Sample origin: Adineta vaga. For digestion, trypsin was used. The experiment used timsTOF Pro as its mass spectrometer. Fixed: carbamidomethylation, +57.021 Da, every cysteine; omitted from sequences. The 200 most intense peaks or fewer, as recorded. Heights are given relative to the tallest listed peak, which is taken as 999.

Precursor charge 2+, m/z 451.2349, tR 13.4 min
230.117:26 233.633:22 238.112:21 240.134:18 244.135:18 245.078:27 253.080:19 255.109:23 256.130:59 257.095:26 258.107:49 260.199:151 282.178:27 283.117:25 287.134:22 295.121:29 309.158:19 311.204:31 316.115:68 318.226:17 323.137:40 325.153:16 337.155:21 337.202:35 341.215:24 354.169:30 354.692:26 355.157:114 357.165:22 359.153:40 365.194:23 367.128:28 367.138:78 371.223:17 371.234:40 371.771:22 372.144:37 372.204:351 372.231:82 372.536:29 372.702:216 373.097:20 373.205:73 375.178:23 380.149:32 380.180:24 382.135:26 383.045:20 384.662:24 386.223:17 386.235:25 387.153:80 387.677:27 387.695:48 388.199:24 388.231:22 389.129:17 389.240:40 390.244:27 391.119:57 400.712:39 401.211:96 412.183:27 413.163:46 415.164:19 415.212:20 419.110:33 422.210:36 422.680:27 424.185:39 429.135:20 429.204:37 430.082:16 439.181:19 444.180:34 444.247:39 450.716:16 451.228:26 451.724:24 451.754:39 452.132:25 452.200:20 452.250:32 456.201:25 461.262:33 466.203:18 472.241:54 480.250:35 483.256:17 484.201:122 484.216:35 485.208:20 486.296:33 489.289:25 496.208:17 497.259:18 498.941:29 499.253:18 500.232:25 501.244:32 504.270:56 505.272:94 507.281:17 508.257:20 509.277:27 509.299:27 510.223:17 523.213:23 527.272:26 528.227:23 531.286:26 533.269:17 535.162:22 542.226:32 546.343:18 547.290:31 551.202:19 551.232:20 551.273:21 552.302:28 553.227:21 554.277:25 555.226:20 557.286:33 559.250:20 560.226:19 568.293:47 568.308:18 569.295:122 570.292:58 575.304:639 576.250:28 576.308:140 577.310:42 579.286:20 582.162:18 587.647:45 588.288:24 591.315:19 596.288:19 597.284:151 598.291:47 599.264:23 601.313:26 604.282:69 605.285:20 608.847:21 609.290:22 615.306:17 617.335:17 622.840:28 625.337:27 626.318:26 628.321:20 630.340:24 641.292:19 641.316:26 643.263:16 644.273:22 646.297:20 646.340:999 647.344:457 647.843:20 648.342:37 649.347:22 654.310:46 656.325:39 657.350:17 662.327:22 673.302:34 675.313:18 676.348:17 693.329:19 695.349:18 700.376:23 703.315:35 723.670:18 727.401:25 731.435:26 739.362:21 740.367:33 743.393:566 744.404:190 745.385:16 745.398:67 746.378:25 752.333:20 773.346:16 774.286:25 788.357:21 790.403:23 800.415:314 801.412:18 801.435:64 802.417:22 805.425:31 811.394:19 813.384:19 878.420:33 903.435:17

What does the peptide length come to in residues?
The peptide is 9 residues long.

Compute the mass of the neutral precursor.
(m/z − 1.00728) × 2 = 900.455 Da.

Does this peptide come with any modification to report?
No, nothing to report.

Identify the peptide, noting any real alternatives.
TGPAADELK
Probability: 0.99

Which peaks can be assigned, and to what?
646.34  y6
575.30  y5
743.39  y7
647.34  y6 isotope
372.20  y7^2
800.42  y8
372.70  y7^2 isotope
260.20  y2
576.31  y5 isotope
484.20  internal-PAADE
387.15  internal-AADE
373.21  y7^2 2nd isotope
316.12  internal-ADE
256.13  b3
504.27  y4
258.11  internal-AAD
577.31  y5 2nd isotope
371.23  y3-H2O
389.24  y3
400.71  y8^2
648.34  y6 2nd isotope
557.29  y5-H2O
245.08  internal-DE
649.35  y6 3rd isotope
485.21  internal-PAADE isotope
309.16  b4-H2O
801.41  y8 isotope
240.13  internal-PAA

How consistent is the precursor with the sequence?
A theoretical m/z of 451.2349 puts the error at 0.0 ppm.

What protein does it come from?
Protein disulfide-isomerase (IZO911_LOCUS15914, A0A814ENM3, Adineta steineri), residues 142 to 150; it is shared, with other genes numbering 4.

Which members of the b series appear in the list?
b3.